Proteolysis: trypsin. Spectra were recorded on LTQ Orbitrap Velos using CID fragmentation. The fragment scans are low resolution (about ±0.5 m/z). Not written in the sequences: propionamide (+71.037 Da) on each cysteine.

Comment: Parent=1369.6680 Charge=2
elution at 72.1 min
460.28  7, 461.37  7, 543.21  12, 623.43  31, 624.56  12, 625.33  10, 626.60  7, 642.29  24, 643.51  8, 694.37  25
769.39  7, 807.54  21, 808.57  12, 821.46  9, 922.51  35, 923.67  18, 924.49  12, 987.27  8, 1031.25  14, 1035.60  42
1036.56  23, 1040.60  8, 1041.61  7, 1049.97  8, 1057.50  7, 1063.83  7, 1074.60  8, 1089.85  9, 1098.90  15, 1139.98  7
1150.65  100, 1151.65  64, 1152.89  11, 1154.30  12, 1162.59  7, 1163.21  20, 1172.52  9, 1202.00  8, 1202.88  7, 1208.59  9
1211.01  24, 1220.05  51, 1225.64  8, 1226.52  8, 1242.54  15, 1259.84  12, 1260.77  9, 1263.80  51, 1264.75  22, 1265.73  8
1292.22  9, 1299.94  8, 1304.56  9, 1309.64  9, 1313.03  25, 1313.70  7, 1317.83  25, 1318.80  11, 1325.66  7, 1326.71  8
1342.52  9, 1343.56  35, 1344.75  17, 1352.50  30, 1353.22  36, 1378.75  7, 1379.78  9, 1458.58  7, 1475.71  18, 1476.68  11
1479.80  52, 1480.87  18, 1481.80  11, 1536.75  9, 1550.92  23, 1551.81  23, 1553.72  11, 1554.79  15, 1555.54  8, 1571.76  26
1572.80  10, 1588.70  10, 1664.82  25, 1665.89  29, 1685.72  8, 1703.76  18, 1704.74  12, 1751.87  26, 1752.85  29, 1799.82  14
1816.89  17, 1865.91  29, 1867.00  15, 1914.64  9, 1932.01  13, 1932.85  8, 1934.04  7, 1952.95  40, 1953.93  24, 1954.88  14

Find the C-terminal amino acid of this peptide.
Lysine (K)

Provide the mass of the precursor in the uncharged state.
It is 2737.321 Da, since (m/z − 1.00728) × 2 gives that value.

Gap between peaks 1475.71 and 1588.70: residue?
A difference of 112.99 is observed; it matches leucine or isoleucine (L/I), residue mass 113.08.

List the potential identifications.
NWNQVGSSNSNATDIDLDLAYVTLK - 0.99

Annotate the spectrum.
y4 460.28; b4 543.21; y5 623.43; y5 M+1 624.56; b5 642.29; y6 694.37; b7-17 769.39; y7 807.54; y7 M+1 808.57; y8 922.51; y8 M+1 923.67; y9 1035.60; y9 M+1 1036.56; b10-17 1057.50; y10 1150.65; y10 M+1 1151.65; y22^2 1162.59; y23^2 1220.05; b12-17 1242.54; y11 1263.80; y11 M+1 1264.75; b13-18 1342.52; b13-17 1343.56; b13-17 M+1 1344.75; y12 1378.75; b14-17 1458.58; b14 1475.71; b14 M+1 1476.68; y13 1479.80; y13 M+1 1480.87; y14 1550.92; y14 M+1 1551.81; b15 1588.70; y15 1664.82; y15 M+1 1665.89; b16-18 1685.72; b16 1703.76; b16 M+1 1704.74; y16 1751.87; y16 M+1 1752.85; b17-17 1799.82; b17 1816.89; y17 1865.91; y17 M+1 1867.00; y18 1952.95; y18 M+1 1953.93